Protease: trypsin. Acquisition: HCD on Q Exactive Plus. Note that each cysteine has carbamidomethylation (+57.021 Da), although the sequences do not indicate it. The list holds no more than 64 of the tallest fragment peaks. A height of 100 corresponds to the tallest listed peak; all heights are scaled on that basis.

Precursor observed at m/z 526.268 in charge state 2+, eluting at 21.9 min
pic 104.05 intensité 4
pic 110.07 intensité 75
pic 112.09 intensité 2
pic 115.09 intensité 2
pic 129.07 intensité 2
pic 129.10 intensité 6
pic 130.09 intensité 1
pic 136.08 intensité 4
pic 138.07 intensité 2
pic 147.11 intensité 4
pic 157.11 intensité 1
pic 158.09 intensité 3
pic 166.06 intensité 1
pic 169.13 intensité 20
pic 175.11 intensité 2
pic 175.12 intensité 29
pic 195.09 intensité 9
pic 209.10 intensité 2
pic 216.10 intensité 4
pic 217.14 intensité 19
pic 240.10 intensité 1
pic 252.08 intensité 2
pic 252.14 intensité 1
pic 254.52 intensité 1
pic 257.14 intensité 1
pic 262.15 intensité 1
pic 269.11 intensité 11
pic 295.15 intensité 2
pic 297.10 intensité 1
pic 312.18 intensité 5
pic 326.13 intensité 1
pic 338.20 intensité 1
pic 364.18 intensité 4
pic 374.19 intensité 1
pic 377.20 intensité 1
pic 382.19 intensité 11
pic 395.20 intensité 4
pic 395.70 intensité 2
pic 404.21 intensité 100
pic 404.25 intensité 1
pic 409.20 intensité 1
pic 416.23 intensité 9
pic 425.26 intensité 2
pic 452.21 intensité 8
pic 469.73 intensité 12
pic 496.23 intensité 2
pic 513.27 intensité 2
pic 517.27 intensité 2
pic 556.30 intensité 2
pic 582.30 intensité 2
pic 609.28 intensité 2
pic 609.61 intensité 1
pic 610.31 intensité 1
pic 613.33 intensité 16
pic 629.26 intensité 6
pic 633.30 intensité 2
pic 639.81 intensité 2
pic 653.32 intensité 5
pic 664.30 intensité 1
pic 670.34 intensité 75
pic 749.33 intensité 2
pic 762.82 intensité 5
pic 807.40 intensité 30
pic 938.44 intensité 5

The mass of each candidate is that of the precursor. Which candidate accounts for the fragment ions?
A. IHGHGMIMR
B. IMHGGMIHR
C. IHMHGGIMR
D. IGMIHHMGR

Chosen: B (IMHGGMIHR). Matched b and y ion counts: 4 for A, 12 for B, 6 for C and 3 for D.

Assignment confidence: 99%
Matched peaks: y7(2+) 404.21; imm(H) 110.07; y6 670.34; y7 807.40; y1 175.12; a2 217.14; y5 613.33; y8(2+) 469.73; b3 382.19; int MH 269.11; int HG 195.09; y2 312.18; y8 938.44; y6-NH3 653.32; imm(M) 104.05; b3-H2O 364.18; y1-NH3 158.09; y7-NH3(2+) 395.70; b5 496.23; y3 425.26; y4 556.30; y2-NH3 295.15; imm(R-NH3) 112.09; p-H2O(2+) 517.27; y1-H2O 157.11; int MHG 326.13